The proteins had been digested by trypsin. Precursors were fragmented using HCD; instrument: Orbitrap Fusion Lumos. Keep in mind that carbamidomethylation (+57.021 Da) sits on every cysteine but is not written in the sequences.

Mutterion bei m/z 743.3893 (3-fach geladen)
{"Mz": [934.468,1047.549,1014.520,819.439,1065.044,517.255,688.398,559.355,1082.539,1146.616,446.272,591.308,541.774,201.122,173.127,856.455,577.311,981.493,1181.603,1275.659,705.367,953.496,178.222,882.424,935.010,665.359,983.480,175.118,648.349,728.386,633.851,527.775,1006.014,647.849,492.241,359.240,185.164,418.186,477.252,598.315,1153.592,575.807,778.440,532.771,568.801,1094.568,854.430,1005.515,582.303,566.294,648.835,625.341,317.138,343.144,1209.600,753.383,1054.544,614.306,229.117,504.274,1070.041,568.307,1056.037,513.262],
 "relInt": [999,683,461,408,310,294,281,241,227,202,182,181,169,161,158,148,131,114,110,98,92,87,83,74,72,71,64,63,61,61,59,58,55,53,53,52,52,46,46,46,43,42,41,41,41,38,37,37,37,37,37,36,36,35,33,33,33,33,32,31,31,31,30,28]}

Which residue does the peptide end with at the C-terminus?
That is arginine (R).

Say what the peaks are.
a2 173.127
y1 175.118
b2 201.122
EV internal 229.117
CR internal 317.138
b3-H2O 343.144
y3 359.240
TCR internal 418.186
y4 446.272
b7^2 477.252
b4 517.255
b8-H2O^2 532.771
b8^2 541.774
y5 559.355
PPK[+114.0429]E internal 566.294
PK[+114.0429]EV internal 568.307
b9-H2O^2 582.303
b9^2 591.308
b5 614.306
b10^2 647.849
b10^2 M+1 648.349
PPK[+114.0429]EV internal 665.359
y6 688.398
b11^2 705.367
PPK[+114.0429]EVI internal 778.440
y7 819.439
y14^2 856.455
y8 934.468
b7 953.496
y16-H2O^2 1005.515
y16-NH3^2 1006.014
y16^2 1014.520
y9 1047.549
a8 1054.544
y17-H2O^2 1056.037
y17^2 1065.044
b8 1082.539
y10 1146.616
b9 1181.603
y11 1275.659

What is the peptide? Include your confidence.
VTCRPPK[+114.0429]EVIDMELSALR (confident, 99%)

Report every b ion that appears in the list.
b2, b4, b5, b7, b8, b9, b10 and b11.